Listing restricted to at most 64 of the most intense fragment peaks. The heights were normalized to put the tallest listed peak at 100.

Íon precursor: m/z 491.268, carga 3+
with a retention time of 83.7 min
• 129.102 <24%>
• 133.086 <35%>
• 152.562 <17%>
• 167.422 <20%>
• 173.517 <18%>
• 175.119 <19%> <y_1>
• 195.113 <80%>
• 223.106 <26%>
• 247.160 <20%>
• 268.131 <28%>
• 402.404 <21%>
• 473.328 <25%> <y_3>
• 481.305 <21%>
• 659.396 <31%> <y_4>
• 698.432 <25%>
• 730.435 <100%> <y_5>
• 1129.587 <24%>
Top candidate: EGLDDVIAWIK(cam)R, possible
Precursor neutral mass: 1470.782 Da

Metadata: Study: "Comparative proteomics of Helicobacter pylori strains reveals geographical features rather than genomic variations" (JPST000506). Sample details: organism: Helicobacter pylori. The proteins had been digested by trypsin.